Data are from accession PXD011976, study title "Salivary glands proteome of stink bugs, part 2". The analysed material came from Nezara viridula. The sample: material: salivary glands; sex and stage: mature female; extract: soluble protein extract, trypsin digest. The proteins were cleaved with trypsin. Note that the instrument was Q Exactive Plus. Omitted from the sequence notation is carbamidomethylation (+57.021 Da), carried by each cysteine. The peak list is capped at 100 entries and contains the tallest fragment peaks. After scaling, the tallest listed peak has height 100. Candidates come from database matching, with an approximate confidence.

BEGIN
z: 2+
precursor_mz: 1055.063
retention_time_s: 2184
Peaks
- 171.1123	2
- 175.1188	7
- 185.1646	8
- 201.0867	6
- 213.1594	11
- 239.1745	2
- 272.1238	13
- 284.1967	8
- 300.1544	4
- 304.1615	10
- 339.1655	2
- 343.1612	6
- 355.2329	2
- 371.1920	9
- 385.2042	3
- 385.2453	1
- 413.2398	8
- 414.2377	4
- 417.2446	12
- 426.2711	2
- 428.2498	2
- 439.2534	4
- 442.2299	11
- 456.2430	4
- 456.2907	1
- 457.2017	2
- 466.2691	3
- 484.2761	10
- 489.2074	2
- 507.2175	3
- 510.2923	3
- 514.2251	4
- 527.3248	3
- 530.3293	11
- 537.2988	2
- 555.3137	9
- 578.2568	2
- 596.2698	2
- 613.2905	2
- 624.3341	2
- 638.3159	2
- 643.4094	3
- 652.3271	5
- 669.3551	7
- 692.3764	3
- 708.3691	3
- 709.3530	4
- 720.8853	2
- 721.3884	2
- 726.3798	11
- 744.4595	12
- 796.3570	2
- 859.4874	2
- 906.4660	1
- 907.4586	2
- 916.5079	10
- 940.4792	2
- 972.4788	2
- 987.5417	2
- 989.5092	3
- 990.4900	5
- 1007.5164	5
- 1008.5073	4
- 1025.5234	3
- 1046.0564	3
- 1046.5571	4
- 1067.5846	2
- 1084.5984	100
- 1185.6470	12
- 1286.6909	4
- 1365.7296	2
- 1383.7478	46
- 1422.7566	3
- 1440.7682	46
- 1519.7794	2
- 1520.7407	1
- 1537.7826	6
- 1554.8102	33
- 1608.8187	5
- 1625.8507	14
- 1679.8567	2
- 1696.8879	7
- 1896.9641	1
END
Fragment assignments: 175.12 = y1 | 304.16 = y2 | 417.24 = y3 | 530.33 = y4 | 643.41 = y5 | 744.46 = y6 | 859.49 = y7 | 916.51 = y8 | 987.54 = y9 | 1084.60 = y10 | 1185.65 = y11 | 1286.69 = y12 | 1383.75 = y13 | 692.38 = y13(2+) | 1440.77 = y14 | 720.89 = y14(2+) | 1554.81 = y15 | 1625.85 = y16 | 1696.89 = y17 | 1896.96 = y19 | 213.16 = b2 | 284.20 = b3 | 413.24 = b4 | 484.28 = b5 | 555.31 = b6 | 669.36 = b7 | 726.38 = b8 | 1025.52 = b11 | 1365.73 = y13-H2O | 1422.76 = y14-H2O | 1537.78 = y15-NH3 | 1608.82 = y16-NH3 | 1679.86 = y17-NH3 | 940.48 = y19-NH3(2+) | 989.51 = y20-H2O(2+) | 466.27 = b5-H2O | 537.30 = b6-H2O | 652.33 = b7-NH3 | 708.37 = b8-H2O | 709.35 = b8-NH3 | 906.47 = b10-H2O | 907.46 = b10-NH3 | 1007.52 = b11-H2O | 1008.51 = b11-NH3 | 185.16 = a2 | 385.25 = a4 | 1046.06 = prec-H2O(2+) | 1046.56 = prec-NH3(2+) | 171.11 = internal VA | 201.09 = internal AE | 272.12 = internal AEA | 300.15 = internal VAE | 343.16 = internal AEAA | 371.19 = internal VAEA | 721.39 = y14(2+)+i
Top hit: IVAEAANGPTTPAGDTILLER, 0.99
Chemical formula: C91H153N25O32
Matched intensity: 87%
Backbone bonds with an ion: 19 of 20
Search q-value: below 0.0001
Protein: glutamate dehydrogenase [NAD(P)(+)] (NEZAVI_LOCUS13848, A0A9P0HQ11)
Position in protein: 390-410
Organism: Nezara viridula
Precursor neutral mass: 2108.111 Da
Residues whose order the peaks leave open: I1-V2